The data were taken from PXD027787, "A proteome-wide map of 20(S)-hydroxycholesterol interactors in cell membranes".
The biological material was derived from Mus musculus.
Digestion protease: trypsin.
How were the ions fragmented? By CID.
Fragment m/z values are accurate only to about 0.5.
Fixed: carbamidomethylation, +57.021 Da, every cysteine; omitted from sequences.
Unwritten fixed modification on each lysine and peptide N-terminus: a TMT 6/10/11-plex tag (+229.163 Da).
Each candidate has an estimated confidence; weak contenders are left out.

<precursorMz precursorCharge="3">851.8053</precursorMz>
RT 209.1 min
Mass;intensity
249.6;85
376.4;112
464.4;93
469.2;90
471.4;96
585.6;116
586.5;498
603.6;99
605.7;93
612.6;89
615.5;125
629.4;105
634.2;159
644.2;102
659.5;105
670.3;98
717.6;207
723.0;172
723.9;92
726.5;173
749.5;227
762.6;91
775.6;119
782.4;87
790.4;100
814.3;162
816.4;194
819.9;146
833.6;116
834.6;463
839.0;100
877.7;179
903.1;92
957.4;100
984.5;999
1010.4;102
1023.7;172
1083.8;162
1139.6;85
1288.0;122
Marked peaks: 984.5 = b13++, 586.5 = y3, 749.5 = y4, 877.7 = y5, 1023.7 = b6, 634.2 = y8++, 1288.0 = b8, 585.6 = b3, 376.4 = y1, 839.0 = b11++, 471.4 = y2-H2O
First choice: LLEFYQTYFEIQYPLK
Confidence in the match: probable, 90%
Precursor error: -1.2 ppm; Matched intensity: 43%; Bond coverage: 7 of 15; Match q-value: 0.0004; Measured neutral mass: 2552.394 Da; Residues whose order the peaks leave open: L1-E3, F4-Q6, T7-Y8, F9-I11, P14-L15